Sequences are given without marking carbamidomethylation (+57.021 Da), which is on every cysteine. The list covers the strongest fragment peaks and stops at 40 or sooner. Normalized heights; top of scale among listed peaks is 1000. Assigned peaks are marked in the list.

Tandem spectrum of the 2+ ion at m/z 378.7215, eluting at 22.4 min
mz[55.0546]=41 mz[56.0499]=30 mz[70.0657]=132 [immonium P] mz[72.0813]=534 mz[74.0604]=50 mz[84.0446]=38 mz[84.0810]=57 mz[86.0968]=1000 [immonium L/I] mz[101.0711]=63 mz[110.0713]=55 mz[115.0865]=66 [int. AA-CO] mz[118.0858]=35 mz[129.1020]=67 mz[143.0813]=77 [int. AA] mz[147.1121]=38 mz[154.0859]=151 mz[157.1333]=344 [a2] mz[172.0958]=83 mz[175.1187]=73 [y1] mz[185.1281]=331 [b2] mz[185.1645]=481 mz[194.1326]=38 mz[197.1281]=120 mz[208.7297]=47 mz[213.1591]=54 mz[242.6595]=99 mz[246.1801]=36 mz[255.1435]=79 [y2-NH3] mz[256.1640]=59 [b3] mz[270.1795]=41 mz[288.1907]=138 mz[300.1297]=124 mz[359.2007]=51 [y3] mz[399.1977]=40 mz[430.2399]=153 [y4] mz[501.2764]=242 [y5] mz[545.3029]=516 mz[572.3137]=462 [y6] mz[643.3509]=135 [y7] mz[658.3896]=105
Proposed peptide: LAAAASPR (0.99)
Modifications: none
Formula: C32H57N11O10
Calculated monoisotopic mass: 755.4290 Da
Intensity explained: 51%
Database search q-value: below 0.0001
Source protein: Galactokinase (RAM_12285, A0A9R0NUN5)
Species: Amycolatopsis mediterranei
Order not fixed by the main ion series: S6-P7

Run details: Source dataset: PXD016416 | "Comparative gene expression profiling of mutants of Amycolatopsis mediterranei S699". This sample is of Amycolatopsis mediterranei S699 origin. Sample details: material: cells. Proteins were subjected to digestion with trypsin. MS used: Q Exactive.